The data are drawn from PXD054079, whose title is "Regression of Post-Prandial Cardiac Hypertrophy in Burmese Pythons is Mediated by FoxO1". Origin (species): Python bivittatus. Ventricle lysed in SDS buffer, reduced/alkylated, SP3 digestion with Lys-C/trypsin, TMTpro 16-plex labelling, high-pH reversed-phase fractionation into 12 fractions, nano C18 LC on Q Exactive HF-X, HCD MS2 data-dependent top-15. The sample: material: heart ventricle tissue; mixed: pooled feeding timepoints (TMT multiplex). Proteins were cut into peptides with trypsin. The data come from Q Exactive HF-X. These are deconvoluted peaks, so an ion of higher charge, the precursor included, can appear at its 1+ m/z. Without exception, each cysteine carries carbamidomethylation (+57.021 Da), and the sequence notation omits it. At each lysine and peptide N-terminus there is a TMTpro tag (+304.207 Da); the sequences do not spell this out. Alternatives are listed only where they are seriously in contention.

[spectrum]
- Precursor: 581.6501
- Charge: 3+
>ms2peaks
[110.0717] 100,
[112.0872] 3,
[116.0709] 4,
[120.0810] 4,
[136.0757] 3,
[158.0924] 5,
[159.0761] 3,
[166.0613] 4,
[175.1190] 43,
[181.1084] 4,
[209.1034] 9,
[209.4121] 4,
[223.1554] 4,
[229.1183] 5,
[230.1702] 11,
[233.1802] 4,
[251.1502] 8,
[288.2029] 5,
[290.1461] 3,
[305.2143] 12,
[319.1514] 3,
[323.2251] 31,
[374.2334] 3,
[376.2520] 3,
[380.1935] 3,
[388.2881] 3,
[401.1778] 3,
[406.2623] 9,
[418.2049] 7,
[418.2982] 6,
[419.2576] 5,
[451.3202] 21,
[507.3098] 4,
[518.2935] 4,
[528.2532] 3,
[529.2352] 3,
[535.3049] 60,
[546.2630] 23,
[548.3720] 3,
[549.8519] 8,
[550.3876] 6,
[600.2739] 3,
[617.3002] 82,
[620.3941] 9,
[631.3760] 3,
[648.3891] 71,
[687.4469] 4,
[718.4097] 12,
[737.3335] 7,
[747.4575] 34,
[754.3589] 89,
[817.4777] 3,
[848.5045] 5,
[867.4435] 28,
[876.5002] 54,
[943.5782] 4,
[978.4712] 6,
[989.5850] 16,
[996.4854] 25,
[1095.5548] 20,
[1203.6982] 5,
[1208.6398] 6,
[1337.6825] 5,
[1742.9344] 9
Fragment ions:
y1 +R 175.1190
y2 +D 290.1461
y3 +Q 418.2049
y4 +Q 546.2630
y5 +A 617.3002
y6 +H 754.3589
y7 +L 867.4435
y8 +E 996.4854
y9 +V 1095.5548
y10 +I 1208.6398
y11 +E 1337.6825
b1 +T 406.2623
b2 +E 535.3049
b3 +I 648.3891
b4 +V 747.4575
b5 +E 876.5002
b6 +L 989.5850
y1-NH3 158.0924
y3-NH3 401.1778
y4-H2O 528.2532
y4-NH3 529.2352
y5-NH3 600.2739
y6-NH3 737.3335
y8-H2O 978.4712
a2 507.3098
a3 620.3941
a5 848.5045
p 1742.9344
int HA-CO 181.1084
int HA 209.1034
int LH-CO 223.1554
int VE 229.1183
int LH 251.1502
int ELH 380.1935
H immonium 110.0717
R-NH3 immonium 112.0872
tag ion 305.2143
Hits:
- TEIVELHAQQDR	secure, 99%
Modified residues: only the fixed ones; Monoisotopic mass: 1741.9284 Da; Mass error: +0.1 ppm; Intensity explained: 82%; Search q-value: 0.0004; Protein: Mitochondrial calcium uniporter regulator 1 (MCUR1, A0A9F2QZY2); Taxon: Python bivittatus; Observed mass: 1741.928 Da; Order not shown by the fragments: none